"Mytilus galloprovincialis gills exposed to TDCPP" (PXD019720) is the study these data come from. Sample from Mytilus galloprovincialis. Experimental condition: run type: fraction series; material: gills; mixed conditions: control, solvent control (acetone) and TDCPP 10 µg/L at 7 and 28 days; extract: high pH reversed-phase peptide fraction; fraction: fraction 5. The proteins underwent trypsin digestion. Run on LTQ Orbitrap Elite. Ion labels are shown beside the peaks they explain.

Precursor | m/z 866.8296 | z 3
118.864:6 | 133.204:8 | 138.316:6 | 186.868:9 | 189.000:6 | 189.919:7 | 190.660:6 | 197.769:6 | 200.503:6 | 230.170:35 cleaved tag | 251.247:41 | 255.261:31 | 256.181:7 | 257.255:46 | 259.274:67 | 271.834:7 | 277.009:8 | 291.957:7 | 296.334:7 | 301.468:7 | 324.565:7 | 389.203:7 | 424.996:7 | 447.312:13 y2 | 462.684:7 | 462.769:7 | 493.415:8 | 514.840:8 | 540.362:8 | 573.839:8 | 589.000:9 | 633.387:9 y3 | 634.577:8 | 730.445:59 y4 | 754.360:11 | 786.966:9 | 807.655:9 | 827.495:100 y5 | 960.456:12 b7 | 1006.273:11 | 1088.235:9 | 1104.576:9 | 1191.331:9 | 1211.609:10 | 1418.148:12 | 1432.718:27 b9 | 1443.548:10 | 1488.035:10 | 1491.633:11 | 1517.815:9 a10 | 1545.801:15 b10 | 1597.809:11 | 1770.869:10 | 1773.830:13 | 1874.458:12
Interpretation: (tmt)-QDDGSEVK(tmt)DIILPPWAK(tmt) (prob. 90%)
Modifications: a TMT 6/10/11-plex tag on the N-terminus, a TMT 6/10/11-plex tag on K8 and a TMT 6/10/11-plex tag on K17
Formula: C110[13C]12H195N24[15N]3O34
Error: -0.1 ppm
Bond coverage: 7 of 16
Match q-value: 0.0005
From protein: BEACH domain-containing protein (MGAL_10B025044, A0A8B6EES1)
Location: 226-242
Neutral mass: 2597.467 Da